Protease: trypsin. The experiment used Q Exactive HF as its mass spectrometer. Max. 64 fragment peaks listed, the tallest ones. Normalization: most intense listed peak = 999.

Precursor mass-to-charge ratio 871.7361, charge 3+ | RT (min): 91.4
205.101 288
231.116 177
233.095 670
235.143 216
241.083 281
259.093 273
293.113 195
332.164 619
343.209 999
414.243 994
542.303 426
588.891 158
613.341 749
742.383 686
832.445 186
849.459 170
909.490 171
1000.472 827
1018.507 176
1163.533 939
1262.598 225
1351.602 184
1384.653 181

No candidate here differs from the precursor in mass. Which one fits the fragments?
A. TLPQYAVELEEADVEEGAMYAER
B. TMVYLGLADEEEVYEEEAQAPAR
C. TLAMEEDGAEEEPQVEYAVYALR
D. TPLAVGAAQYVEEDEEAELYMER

Choice B, TMVYLGLADEEEVYEEEAQAPAR. The b and y ion matches total 0 for A, 12 for B, 1 for C and 0 for D.

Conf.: 99%
Fragment assignments: 343.209: y3 | 414.243: y4 | 1163.533: y10 | 1000.472: y9 | 613.341: y6 | 742.383: y7 | 233.095: b2 | 332.164: b3 | 542.303: y5 | 205.101: a2 | 241.083: int. EE-H2O | 259.093: int. EE | 1262.598: y11 | 293.113: int. YE | 1351.602: b12 | 231.116: int. MV | 849.459: b8